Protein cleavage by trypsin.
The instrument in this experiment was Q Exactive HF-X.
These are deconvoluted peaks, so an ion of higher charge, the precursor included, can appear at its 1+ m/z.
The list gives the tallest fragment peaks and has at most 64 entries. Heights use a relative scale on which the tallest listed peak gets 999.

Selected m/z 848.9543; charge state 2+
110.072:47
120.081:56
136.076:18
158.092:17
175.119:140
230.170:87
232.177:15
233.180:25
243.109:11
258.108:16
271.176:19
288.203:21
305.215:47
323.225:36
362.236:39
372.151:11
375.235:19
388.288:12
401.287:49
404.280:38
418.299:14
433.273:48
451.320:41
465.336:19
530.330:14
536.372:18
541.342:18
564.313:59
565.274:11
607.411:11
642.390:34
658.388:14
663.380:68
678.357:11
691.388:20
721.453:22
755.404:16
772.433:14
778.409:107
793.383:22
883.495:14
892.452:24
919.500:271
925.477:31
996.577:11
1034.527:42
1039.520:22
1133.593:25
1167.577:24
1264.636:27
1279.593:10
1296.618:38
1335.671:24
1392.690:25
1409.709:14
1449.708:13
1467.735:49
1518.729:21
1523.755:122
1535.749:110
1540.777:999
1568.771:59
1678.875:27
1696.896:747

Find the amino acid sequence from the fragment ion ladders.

A precursor at m/z 848.9543 with charge 2+ means a neutral mass of 1695.894 Da.

y series from the C-terminal end, starting value H2O + H+ (19.018):
y1 175.119: +156.101 = R
y2 288.203: +113.084 = L/I
y3 401.287: +113.084 = L/I
y4 530.330: +129.043 = E
y5 658.388: +128.058 = Q
y6 772.433: +114.045 = N
y7 919.500: +147.067 = F
y8 1034.527: +115.027 = D
y9 1133.593: +99.066 = V
y10 1264.636: +131.043 = M
y11 1335.671: +71.035 = A
Last y -> MH+ (whole peptide): 361.23 = G with the terminal +304.21

From a start of one proton (1.007), the b ions read from the N-terminal end:
b1 362.236: +361.229 = G with the terminal +304.21
b2 433.273: +71.037 = A
b3 564.313: +131.040 = M
b4 663.380: +99.067 = V
b5 778.409: +115.029 = D
b6 925.477: +147.068 = F
b7 1039.520: +114.043 = N
b8 1167.577: +128.057 = Q
b9 1296.618: +129.041 = E
b10 1409.709: +113.091 = L/I
Remaining mass between the last b ion and MH+ - H2O: 269.18 = a gap that could be L/I + R

The spectrum matches (+304.21)-GAMVDFNQELIR, whose calculated mass is 1695.894 Da. Telling L from I takes more than these masses.

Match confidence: 99%
Interpreted peaks:
120.081 imm(F)
158.092 y1-NH3
175.119 y1
271.176 y2-NH3
288.203 y2
305.215 whole tag
362.236 b1
372.151 int. NQE
401.287 y3
433.273 b2
530.330 y4
564.313 b3
658.388 y5
663.380 b4
755.404 y6-NH3
772.433 y6
778.409 b5
919.500 y7
925.477 b6
1034.527 y8
1039.520 b7
1133.593 y9
1167.577 b8
1264.636 y10
1279.593 b9-NH3
1296.618 b9
1335.671 y11
1392.690 b10-NH3
1409.709 b10
1696.896 prec